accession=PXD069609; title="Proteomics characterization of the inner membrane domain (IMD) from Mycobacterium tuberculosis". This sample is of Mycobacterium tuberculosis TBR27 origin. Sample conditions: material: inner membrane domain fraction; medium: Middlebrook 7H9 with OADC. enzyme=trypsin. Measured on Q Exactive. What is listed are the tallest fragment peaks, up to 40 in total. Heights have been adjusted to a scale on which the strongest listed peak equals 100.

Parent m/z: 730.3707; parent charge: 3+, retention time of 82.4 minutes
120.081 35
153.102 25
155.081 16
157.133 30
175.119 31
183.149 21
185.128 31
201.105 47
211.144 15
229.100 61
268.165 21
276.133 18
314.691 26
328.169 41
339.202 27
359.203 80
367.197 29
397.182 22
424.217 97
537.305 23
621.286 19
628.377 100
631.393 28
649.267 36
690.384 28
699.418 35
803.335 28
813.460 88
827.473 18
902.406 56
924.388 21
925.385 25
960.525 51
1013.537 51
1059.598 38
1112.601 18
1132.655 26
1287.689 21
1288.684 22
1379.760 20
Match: DHPNNAPGVPMVFPLWLER, 90%
Modifications: none; Formula: C101H149N27O26S; Calculated mass: 2188.0888 Da; Matched intensity: 33%; Backbone bonds with an ion: 7 of 18; Residues whose order the peaks leave open: D1-A6, P7-G8, P10-M11, P14-E18
Interpreted peaks:
- immonium F, 120.08
- y1+, 175.12
- VPM internal, 328.17
- PNNA internal, 397.18
- b6+, 649.27
- b8+, 803.34
- y6+, 813.46
- b9+, 902.41
- y7+, 960.53
- y8+, 1059.60
- y10+, 1287.69
- y10+ iso1, 1288.68